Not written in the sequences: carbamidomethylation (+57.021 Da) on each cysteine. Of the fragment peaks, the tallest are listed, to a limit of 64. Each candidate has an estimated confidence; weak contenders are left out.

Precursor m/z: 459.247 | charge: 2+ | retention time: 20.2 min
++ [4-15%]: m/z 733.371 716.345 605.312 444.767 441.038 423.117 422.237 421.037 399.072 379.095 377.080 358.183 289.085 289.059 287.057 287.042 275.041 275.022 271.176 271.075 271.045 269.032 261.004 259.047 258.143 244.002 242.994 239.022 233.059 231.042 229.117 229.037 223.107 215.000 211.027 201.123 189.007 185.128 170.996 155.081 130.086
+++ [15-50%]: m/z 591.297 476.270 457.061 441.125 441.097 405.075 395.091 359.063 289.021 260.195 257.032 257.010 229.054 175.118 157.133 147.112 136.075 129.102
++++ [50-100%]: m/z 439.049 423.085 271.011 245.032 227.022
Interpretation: AIQETVEK (confidence 90%)
Modifications: none
Chemical formula: C39H68N10O15
Calculated monoisotopic mass: 916.4866 Da
Matched intensity: 15%
From protein: Conserved oligomeric Golgi complex subunit 8 (COG8, Q96MW5)
Residues: 382-389
Taxon: Homo sapiens
Observed mass: 916.479 Da
Order taken from the database: A1-I2, T5-E7
Peak assignments: y1-18 at 129.102; y1-17 at 130.086; y1 at 147.112; a2 at 157.133; b2 at 185.128; y2-18 at 258.143; y6-18^2 at 358.183; y4 at 476.270; y5 at 605.312; y6-17 at 716.345; y6 at 733.371

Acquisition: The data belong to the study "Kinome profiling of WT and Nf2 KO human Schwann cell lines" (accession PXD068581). The origin of the sample is Homo sapiens. Experimental condition: strain: hTERT ipn02.3 2lambda Schwann cell line; material: cultured Schwann cells; genotype: NF2 knockout; clone: NF2 knockout clone 3; medium: DMEM with 10% fetal bovine serum; extract: multiplexed kinase inhibitor bead (MIB) enrichment. The protease used was trypsin. Recorded with HCD fragmentation (instrument: Q Exactive HF).